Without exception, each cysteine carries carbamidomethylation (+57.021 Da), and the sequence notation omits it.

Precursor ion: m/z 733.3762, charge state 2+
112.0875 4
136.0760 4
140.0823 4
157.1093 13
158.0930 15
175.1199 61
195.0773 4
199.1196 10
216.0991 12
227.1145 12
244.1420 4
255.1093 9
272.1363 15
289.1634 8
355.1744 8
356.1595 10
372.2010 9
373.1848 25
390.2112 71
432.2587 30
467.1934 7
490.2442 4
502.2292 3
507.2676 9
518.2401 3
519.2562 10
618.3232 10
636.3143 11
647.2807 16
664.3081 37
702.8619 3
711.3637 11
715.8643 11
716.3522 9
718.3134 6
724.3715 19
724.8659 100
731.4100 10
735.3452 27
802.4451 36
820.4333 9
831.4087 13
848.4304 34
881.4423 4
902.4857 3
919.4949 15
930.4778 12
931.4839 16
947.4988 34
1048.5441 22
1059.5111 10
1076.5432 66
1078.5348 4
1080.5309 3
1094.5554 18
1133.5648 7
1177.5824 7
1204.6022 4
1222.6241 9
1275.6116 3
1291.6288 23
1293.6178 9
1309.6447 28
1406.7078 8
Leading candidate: RSQYEALVETNR
Reliability: 0.99
Other possibilities: none close
Modified residues: none; Molecular formula: C61H100N20O22; Error: +3.9 ppm; Backbone bonds with an ion: 11 of 11; Observed mass: 1464.738 Da
What each peak is: 175.1199 -> y1; 289.1634 -> y2; 390.2112 -> y3; 519.2562 -> y4; 618.3232 -> y5; 731.4100 -> y6; 802.4451 -> y7; 931.4839 -> y8; 1094.5554 -> y9; 1309.6447 -> y11; 244.1420 -> b2; 372.2010 -> b3; 664.3081 -> b5; 735.3452 -> b6; 848.4304 -> b7; 947.4988 -> b8; 1076.5432 -> b9; 1177.5824 -> b10; 1291.6288 -> b11; 157.1093 -> y1-H2O; 158.0930 -> y1-NH3; 272.1363 -> y2-NH3; 373.1848 -> y3-NH3; 502.2292 -> y4-NH3; 1204.6022 -> y10-H2O; 227.1145 -> b2-NH3; 355.1744 -> b3-NH3; 518.2401 -> b4-NH3; 647.2807 -> b5-NH3; 718.3134 -> b6-NH3; 831.4087 -> b7-NH3; 930.4778 -> b8-NH3; 1059.5111 -> b9-NH3; 636.3143 -> a5; 820.4333 -> a7; 1048.5441 -> a9; 724.3715 -> prec-H2O++; 724.8659 -> prec-NH3++; 216.0991 -> int(SQ); 112.0875 -> Imm-R-NH3; 136.0760 -> Imm-Y

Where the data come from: Source species: Homo sapiens. Fragmentation = HCD.